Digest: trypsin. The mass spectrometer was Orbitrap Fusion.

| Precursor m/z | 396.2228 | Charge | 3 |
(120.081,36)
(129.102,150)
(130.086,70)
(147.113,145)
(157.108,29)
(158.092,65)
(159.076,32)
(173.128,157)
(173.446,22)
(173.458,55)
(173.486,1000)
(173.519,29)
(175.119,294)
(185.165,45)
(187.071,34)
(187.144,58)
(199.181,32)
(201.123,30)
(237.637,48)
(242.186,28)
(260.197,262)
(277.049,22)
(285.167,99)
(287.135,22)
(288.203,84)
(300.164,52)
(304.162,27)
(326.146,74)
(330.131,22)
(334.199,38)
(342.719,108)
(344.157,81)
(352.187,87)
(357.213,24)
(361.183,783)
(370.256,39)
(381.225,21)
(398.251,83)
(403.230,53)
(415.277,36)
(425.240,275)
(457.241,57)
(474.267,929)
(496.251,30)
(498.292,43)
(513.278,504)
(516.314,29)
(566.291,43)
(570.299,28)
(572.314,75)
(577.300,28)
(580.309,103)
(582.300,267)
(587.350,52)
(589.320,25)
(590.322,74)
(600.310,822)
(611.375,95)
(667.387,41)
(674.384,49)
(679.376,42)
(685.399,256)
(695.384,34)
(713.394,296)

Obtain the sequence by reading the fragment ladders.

The precursor appears at m/z 396.2228 with charge 3+; its neutral mass is 1185.647 Da.

y ladder as read from the C-terminus, with water plus a proton (19.018) as the base:
y1 175.119: +156.101 = R
y2 304.162: +129.043 = E
y3 361.183: +57.021 = G
y4 474.267: +113.084 = L/I
y5 587.350: +113.083 = L/I
y6 674.384: +87.034 = S
Subtract the last y ion from the whole peptide (MH+): 512.27 = a gap, not read here

b ladder from the N-terminus, baseline proton = 1.007:
b2 285.167: +284.160 = a gap consistent with Q + R
b3 398.251: +113.084 = L/I
b4 513.278: +115.027 = D
b5 600.310: +87.032 = S
b6 713.394: +113.084 = L/I

That gives <gap 284.160>LDSLLGER; these steps do not settle the rest. Mass does not tell L from I, so L stands for either.

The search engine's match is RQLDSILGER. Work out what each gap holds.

The gap of 284.160 is RQ, calculated 284.160.
Calculated mass 1185.647 Da; observed 1185.647 Da.

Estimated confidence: 99%
Peak identities:
ion	m/z
y1-H2O	157.108
y1-NH3	158.092
int GE-CO	159.076
int SI-CO	173.128
y1	175.119
int GE	187.071
int SI	201.123
y4++	237.637
b2	285.167
y2-NH3	287.135
y2	304.162
y3-NH3	344.157
y3	361.183
a3	370.256
b3-NH3	381.225
b3	398.251
y4-NH3	457.241
y4	474.267
b4-NH3	496.251
b4	513.278
a5	572.314
b5-H2O	582.300
y5	587.350
b5	600.310
y6	674.384
a6	685.399
b6-H2O	695.384
b6	713.394